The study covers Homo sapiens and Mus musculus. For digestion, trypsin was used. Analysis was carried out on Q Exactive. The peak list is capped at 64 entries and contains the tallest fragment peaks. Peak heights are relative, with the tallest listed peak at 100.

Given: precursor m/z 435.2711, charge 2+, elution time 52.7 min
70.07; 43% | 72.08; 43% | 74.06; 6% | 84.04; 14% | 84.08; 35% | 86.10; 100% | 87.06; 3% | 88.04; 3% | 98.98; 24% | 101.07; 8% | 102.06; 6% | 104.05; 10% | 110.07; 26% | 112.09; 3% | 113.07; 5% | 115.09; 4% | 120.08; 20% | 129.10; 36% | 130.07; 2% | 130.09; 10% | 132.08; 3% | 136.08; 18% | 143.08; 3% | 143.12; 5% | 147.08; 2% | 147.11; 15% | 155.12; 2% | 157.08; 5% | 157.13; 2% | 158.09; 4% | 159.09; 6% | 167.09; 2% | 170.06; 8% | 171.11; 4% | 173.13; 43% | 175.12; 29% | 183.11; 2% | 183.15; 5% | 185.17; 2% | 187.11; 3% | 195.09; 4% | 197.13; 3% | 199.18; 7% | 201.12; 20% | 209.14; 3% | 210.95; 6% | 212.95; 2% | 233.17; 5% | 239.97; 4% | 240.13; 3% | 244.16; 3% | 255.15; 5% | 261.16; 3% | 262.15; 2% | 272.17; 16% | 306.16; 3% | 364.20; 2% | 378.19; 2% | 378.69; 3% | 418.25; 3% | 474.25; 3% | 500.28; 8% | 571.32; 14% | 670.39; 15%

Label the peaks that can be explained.
175.12: y1, 272.17: y2, 670.39: y5, 158.09: y1-17, 255.15: y2-17, 183.11: b2-17, 70.07: P immonium, 84.04: E-18 immonium, 84.08: K-17 immonium, 86.10: L/I immonium, 102.06: E immonium, 112.09: R-17 immonium

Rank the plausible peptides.
KARLEPR
Estimated probability: 90%

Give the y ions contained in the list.
y1, y2 and y5.

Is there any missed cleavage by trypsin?
The sequence shows 2: after K1 and R3.

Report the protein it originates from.
RAS protein activator like-3 (RASAL3, Q86YV0, Homo sapiens), residues 213 to 219.

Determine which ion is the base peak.
The ion L/I immonium gives the peak at m/z 86.10; it corresponds to the immonium ion of leucine or isoleucine.